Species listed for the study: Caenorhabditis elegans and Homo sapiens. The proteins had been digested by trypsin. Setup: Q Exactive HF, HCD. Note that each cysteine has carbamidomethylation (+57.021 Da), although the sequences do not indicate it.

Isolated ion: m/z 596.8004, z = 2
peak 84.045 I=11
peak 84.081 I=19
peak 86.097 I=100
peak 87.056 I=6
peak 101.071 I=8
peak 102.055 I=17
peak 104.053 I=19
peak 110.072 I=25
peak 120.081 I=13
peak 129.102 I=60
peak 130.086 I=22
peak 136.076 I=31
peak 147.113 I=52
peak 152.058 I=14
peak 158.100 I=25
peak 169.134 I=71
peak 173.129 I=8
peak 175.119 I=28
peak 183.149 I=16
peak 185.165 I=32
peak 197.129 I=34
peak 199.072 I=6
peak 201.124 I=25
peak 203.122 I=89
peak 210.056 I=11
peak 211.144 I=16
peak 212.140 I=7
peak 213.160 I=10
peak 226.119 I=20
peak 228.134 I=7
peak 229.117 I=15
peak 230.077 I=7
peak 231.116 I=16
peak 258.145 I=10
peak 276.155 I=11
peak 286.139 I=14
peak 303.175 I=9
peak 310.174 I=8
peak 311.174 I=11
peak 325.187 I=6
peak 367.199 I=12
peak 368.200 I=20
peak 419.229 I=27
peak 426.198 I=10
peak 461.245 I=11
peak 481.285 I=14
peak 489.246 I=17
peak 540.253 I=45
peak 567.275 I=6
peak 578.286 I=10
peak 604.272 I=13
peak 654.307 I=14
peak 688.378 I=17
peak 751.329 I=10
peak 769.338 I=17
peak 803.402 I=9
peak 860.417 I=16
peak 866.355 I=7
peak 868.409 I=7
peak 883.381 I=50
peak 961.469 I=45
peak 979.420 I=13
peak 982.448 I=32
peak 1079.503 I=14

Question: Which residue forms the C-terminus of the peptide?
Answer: Lysine (K).

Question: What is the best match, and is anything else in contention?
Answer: IPVNDSYQEK, highly likely, 90%

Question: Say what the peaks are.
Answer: 84.05 E-H2O immonium, 84.08 K-NH3 immonium, 86.10 L/I immonium, 87.06 N immonium, 101.07 Q immonium, 102.06 E immonium, 129.10 y1-H2O, 130.09 y1-NH3, 136.08 Y immonium, 147.11 y1, 183.15 a2, 211.14 b2, 258.15 y2-H2O, 276.16 y2, 426.20 int(PVND), 540.25 y9^2, 567.28 y4, 654.31 y5, 751.33 y6-H2O, 769.34 y6, 866.36 y7-NH3, 883.38 y7, 982.45 y8, 1079.50 y9
Probable second peptide in the scan: MVTGDNINTAR (2+), giving 175.12 y1, 231.12 b2, 461.25 y4, 688.38 y6, 803.40 y7, 860.42 y8, 961.47 y9